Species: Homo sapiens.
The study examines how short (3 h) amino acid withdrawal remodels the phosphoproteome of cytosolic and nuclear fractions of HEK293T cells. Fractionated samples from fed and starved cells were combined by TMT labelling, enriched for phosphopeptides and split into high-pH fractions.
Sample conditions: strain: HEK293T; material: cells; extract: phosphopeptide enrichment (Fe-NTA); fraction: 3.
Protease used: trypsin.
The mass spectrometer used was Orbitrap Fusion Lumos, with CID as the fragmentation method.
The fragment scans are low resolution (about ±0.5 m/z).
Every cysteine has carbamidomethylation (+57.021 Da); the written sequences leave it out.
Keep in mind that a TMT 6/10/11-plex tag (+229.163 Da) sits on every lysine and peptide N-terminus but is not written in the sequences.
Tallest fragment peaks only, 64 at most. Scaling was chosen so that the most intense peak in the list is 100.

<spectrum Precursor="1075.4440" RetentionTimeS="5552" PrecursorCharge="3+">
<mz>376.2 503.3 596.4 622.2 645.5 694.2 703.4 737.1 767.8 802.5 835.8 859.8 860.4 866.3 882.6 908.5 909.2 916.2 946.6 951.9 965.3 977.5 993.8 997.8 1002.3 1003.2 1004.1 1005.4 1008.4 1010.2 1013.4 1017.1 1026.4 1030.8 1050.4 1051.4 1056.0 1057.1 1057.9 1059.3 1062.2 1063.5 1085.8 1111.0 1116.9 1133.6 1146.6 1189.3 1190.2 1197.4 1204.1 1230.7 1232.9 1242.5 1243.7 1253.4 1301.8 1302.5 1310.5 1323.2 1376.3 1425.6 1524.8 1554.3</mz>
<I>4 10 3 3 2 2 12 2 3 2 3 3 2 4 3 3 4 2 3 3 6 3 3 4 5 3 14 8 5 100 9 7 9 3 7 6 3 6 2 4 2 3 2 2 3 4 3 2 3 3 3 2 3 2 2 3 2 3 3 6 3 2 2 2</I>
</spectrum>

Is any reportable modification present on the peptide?
Yes, the peptide carries phosphorylation on S12 and phosphorylation on S15.

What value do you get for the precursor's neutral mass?
Computed: 3223.310 Da. Method: (m/z − 1.00728) × 3.

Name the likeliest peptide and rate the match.
1. REFVEDGEVDES[Phospho]DIS[Phospho]DFEDMDK, 99%

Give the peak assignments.
376.2	y1
503.3	b6++
622.2	y3
703.4	b10++
737.1	y4
767.8	b11++
802.5	b12-H3PO4++
859.8	b13-H3PO4++
866.3	y5
965.3	b14++
1013.4	y6
1197.4	y8-H3PO4
1310.5	y9-H3PO4
1376.3	b21-H3PO4++
1425.6	y10-H3PO4